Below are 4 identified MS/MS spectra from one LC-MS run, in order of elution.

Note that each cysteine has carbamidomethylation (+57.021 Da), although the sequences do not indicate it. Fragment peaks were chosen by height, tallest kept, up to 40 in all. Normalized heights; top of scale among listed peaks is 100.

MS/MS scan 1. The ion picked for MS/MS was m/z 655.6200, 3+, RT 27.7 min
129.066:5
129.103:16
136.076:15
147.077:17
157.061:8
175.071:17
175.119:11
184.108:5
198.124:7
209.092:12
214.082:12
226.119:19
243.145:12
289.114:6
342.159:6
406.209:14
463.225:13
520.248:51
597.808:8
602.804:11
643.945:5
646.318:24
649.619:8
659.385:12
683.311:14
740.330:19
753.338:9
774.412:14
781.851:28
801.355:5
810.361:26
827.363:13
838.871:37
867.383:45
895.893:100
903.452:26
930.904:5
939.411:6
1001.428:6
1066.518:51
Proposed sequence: SSGGGGGGGRFSSSSGYGGGSSR [99%]
Calculated mass: 1963.8369 Da
Termini: one end was not made by the enzyme
Interpreted peaks: 175.119 y1, 406.209 y4, 463.225 y5, 520.248 y6, 683.311 y7, 342.159 y7^2, 740.330 y8, 827.363 y9, 1001.428 y11, 753.338 y16^2, 781.851 y17^2, 810.361 y18^2, 838.871 y19^2, 867.383 y20^2, 895.893 y21^2, 939.411 y22^2, 175.071 b2, 289.114 b4, 801.355 y18-H2O^2, 930.904 y22-NH3^2, 157.061 b2-H2O, 214.082 b3-H2O, 147.077 a2, 649.619 parent-H2O^3, 136.076 imm Y

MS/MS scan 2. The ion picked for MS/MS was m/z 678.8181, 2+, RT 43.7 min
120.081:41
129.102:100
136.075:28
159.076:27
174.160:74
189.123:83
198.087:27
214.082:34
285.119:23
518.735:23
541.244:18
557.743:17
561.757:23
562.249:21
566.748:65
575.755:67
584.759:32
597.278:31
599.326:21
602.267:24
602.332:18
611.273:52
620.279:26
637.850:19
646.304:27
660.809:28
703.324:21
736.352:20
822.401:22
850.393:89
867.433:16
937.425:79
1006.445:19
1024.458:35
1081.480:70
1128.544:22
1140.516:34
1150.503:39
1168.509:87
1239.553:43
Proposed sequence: GGGGGGFRGFSSGSAV [99%]
Calculated mass: 1355.6218 Da
Termini: one end was not made by the enzyme
Interpreted peaks: 189.123 y2, 867.433 y9, 1128.544 y12, 646.304 b8, 703.324 b9, 850.393 b10, 937.425 b11, 1024.458 b12, 1081.480 b13, 541.244 b13^2, 1168.509 b14, 584.759 b14^2, 1239.553 b15, 620.279 b15^2, 1006.445 b12-H2O, 1150.503 b14-H2O, 575.755 b14-H2O^2, 611.273 b15-H2O^2, 822.401 a10, 1140.516 a14, 159.076 int(SA), 120.081 imm F

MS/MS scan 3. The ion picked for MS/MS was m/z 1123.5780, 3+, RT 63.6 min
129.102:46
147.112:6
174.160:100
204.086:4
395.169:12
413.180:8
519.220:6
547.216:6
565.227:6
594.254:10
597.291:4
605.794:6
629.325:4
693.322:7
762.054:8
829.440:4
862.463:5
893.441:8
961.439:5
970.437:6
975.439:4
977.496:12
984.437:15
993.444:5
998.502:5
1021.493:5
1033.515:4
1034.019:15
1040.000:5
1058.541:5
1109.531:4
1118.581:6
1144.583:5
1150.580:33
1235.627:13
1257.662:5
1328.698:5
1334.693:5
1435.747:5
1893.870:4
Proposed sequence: LVSEVASKTNDIAGDGTTTATVLTQSIVNEGM[+15.9949]K with an M+2 precursor [90%]
Calculated mass: 3365.6872 Da
Interpreted peaks: 147.112 y1, 594.254 y5, 693.322 y6, 893.441 y8, 1021.493 y9, 1235.627 y11, 1334.693 y12, 1435.747 y13, 1144.583 b11, 1257.662 b12, 1328.698 b13, 129.102 y1-H2O, 629.325 y6-CH4SO, 829.440 y8-CH4SO, 1058.541 y10-CH4SO

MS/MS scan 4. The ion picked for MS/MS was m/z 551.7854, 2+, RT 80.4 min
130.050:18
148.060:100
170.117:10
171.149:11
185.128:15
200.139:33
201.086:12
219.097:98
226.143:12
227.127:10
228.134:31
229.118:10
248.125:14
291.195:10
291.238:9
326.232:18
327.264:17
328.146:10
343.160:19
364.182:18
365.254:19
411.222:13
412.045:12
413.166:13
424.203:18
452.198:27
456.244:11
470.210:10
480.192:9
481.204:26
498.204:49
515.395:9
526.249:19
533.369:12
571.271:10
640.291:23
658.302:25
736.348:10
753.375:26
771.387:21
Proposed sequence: NLDLDSIIAE [99%]
Calculated mass: 1101.5554 Da
Termini: one end was not made by the enzyme
Interpreted peaks: 148.060 y1, 219.097 y2, 228.134 b2, 343.160 b3, 456.244 b4, 571.271 b5, 658.302 b6, 771.387 b7, 130.050 y1-H2O, 201.086 y2-H2O, 640.291 b6-H2O, 753.375 b7-H2O, 200.139 a2, 185.128 int(IA), 229.118 int(LD)

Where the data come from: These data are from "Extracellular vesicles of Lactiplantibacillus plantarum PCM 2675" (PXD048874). Recorded for this sample: organism: Lactiplantibacillus plantarum; strain: PCM 2675; material: extracellular vesicles; medium: MRS agar. Cleavage enzyme: trypsin. The spectra were recorded on Q Exactive HF.